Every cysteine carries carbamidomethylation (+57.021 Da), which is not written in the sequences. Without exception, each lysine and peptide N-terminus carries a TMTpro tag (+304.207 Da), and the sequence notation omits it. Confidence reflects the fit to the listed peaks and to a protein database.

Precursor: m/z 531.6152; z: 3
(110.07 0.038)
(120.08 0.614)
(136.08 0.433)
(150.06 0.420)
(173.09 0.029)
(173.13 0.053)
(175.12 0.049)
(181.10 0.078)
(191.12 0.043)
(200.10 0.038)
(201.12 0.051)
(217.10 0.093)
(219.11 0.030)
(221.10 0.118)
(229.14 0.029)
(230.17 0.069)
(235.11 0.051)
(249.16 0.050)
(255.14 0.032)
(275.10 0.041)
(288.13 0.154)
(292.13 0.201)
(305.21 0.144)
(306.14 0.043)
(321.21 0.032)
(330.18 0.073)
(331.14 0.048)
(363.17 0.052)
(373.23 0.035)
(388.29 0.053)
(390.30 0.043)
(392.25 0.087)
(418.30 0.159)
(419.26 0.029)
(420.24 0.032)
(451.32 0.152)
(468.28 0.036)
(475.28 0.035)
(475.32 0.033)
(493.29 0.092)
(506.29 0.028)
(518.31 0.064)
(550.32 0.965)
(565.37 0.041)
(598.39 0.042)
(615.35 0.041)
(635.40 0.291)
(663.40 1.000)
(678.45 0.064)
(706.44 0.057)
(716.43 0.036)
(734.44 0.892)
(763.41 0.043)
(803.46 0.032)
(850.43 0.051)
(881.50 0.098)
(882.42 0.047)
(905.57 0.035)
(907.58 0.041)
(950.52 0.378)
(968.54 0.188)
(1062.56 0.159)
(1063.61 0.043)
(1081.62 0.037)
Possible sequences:
1) STGLAFSLYQAM (confidence 99%)
Mods: only the fixed ones
Formula: C66[13C]7H114N14[15N]2O21S
Theoretical neutral mass: 1591.8241 Da
Mass error: -0.2 ppm
Share of listed intensity explained: 79%
Protein: Serpin H1 (Serpinh1, P19324)
Organism: Mus musculus
Explained peaks:
(110.07 0.038) ?
(120.08 0.614) imm. F
(136.08 0.433) imm. Y
(150.06 0.420) y1
(173.09 0.029) ?
(173.13 0.053) int(SL-CO)
(175.12 0.049) ?
(181.10 0.078) ?
(191.12 0.043) int(AF-CO)
(200.10 0.038) int(QA)
(201.12 0.051) int(SL)
(217.10 0.093) int(FS-H2O)
(219.11 0.030) int(AF)
(221.10 0.118) y2
(229.14 0.029) ?
(230.17 0.069) ?
(235.11 0.051) int(FS)
(249.16 0.050) ?
(255.14 0.032) ?
(275.10 0.041) ?
(288.13 0.154) int(AFS-H2O)
(292.13 0.201) int(YQ)
(305.21 0.144) whole tag
(306.14 0.043) int(AFS)
(321.21 0.032) ?
(330.18 0.073) ?
(331.14 0.048) y3-H2O
(363.17 0.052) int(YQA)
(373.23 0.035) ?
(388.29 0.053) ?
(390.30 0.043) ?
(392.25 0.087) b1
(418.30 0.159) ?
(419.26 0.029) ?
(420.24 0.032) ?
(451.32 0.152) ?
(468.28 0.036) ?
(475.28 0.035) b2-H2O
(475.32 0.033) ?
(493.29 0.092) b2
(506.29 0.028) ?
(518.31 0.064) ?
(550.32 0.965) b3
(565.37 0.041) ?
(598.39 0.042) ?
(615.35 0.041) ?
(635.40 0.291) a4
(663.40 1.000) b4
(678.45 0.064) ?
(706.44 0.057) a5
(716.43 0.036) b5-H2O
(734.44 0.892) b5
(763.41 0.043) ?
(803.46 0.032) ?
(850.43 0.051) ?
(881.50 0.098) b6
(882.42 0.047) ?
(905.57 0.035) ?
(907.58 0.041) ?
(950.52 0.378) b7-H2O
(968.54 0.188) b7
(1062.56 0.159) ?
(1063.61 0.043) b8-H2O
(1081.62 0.037) b8

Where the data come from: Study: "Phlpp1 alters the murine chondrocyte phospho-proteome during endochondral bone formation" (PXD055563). Sample organism: Mus musculus. Sample details: material: chondrocytes; extract: total protein (unenriched); fraction: 02. Protein digestion was performed with trypsin. Source instrument: Orbitrap Fusion Lumos.